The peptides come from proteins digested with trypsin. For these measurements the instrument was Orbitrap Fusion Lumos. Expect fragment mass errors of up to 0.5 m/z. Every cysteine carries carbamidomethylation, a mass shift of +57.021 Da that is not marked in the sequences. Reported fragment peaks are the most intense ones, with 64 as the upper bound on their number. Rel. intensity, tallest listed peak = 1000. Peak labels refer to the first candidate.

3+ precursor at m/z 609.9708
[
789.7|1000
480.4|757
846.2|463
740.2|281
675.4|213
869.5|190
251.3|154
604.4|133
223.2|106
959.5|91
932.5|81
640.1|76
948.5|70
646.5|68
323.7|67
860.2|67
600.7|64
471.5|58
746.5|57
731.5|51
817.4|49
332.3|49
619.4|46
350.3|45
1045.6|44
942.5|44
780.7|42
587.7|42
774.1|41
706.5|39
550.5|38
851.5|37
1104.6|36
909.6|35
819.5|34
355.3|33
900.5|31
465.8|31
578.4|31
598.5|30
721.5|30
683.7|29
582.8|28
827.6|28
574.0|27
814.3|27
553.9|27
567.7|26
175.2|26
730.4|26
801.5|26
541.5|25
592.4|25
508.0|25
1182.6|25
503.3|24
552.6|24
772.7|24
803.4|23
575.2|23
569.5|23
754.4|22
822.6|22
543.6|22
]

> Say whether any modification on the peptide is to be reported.
None to report.

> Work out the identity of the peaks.
175.2: y(1) +R, 646.5: y(5), 323.7: y(5) 2+, 959.5: y(8) +PTD, 480.4: y(8) 2+, 640.1: y(11) 2+ +GFD, 675.4: y(12) 2+ +A, 740.2: y(13) 2+ +E, 789.7: y(14) 2+ +V, 846.2: y(15) 2+ +L, 251.3: b(2) +HL, 350.3: b(3) +V, 550.5: b(5) +EA, 754.4: b(7) +GF, 869.5: b(8) +D, 1182.6: b(11) +PTD, 827.6: b(15) 2+, 541.5: y(4)-H2O, 332.3: b(3)-H2O, 851.5: b(8)-H2O, 948.5: b(9)-H2O, 223.2: a(2), 604.4: parent-H2O 3+

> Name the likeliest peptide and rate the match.
HLVEAGFDPTDSEVRR (confidence 99%)

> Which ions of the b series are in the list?
b2, b3, b5, b7, b8, b11 and b15.

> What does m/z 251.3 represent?
For m/z 251.3, the assignment is b(2): the first 2 residues (HL), charge 1+.

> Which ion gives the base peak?
m/z 789.7 corresponds to y(14) 2+, i.e. the last 14 residues (VEAGFDPTDSEVRR), charge 2+.